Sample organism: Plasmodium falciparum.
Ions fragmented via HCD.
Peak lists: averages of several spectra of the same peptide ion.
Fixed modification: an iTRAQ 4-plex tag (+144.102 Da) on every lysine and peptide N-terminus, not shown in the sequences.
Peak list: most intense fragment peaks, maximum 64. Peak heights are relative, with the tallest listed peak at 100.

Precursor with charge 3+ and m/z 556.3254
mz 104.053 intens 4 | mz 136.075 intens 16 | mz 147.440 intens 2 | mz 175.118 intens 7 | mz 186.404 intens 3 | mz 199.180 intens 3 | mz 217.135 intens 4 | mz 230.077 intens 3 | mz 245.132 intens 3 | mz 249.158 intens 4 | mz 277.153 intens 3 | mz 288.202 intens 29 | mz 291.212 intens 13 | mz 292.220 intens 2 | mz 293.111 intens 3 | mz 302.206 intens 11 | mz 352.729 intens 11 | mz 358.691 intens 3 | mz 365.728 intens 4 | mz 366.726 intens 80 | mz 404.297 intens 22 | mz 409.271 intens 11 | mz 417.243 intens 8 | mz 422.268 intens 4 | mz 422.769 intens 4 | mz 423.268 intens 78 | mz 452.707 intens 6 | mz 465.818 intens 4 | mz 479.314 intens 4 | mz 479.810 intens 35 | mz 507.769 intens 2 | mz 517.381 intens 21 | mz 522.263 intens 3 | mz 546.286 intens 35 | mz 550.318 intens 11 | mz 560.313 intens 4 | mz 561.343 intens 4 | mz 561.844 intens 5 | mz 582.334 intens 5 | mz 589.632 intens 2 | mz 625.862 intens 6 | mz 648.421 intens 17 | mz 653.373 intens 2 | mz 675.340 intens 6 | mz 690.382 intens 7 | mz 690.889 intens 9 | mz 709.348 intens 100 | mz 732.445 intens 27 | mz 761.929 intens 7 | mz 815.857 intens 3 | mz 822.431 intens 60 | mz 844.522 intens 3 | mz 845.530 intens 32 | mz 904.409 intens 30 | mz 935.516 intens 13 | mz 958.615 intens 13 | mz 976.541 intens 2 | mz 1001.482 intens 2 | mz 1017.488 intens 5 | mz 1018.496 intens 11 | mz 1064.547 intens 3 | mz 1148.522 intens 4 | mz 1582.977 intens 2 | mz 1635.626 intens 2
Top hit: KVSEIIYEELR
Estimated probability: 99%
Competing matches: -
Mods: only the fixed ones; Molecular formula: C70[13C]6H127N17[15N]2O22; Calculated monoisotopic mass: 1665.9545 Da; Backbone bonds with an ion: 8 of 10
Labelled peaks:
* 175.118 = y1
* 288.202 = y2
* 417.243 = y3
* 546.286 = y4
* 709.348 = y5
* 822.431 = y6
* 935.516 = y7
* 1064.547 = y8
* 302.206 = b3++
* 732.445 = b4
* 366.726 = b4++
* 845.530 = b5
* 423.268 = b5++
* 958.615 = b6
* 479.810 = b6++
* 561.343 = b7++
* 625.862 = b8++
* 690.382 = b9++
* 550.318 = precursor-H2O+++
* 249.158 = int IY-CO
* 277.153 = int IY
* 293.111 = int YE
* 136.075 = immonium Y
* 561.844 = b7++ 13C
* 690.889 = b9++ 13C